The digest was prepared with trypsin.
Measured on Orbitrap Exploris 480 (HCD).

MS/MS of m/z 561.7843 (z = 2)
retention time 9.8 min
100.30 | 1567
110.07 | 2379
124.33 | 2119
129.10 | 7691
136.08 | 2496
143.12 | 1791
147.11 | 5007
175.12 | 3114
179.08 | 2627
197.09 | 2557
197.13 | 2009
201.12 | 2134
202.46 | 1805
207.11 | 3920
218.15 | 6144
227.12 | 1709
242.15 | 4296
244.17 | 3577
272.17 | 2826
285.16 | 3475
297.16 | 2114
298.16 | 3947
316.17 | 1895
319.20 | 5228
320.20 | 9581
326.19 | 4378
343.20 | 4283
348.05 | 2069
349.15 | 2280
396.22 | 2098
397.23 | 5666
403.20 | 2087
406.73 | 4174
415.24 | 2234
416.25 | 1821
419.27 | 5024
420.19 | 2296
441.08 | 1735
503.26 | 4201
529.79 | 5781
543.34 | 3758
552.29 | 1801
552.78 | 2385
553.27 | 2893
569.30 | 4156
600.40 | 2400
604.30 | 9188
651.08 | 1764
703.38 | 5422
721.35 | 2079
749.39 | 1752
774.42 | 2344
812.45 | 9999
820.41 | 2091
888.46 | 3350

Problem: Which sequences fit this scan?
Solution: AYNAVTPSSGR
Confidence in the match: 99%

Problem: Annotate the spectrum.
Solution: 136.08 Imm-Y, 175.12 y1, 207.11 a2, 285.16 int. NAV, 349.15 b3, 420.19 b4, 503.26 y5, 552.78 p-H2O 2+, 553.27 p-NH3 2+, 604.30 y6, 703.38 y7, 774.42 y8, 888.46 y9

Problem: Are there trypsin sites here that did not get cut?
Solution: No missed cleavages.

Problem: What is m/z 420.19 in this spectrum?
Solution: m/z 420.19 represents b4, namely the first 4 residues (AYNA), charge 1+.

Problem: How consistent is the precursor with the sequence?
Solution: Computed m/z 561.7805, giving +6.7 ppm error.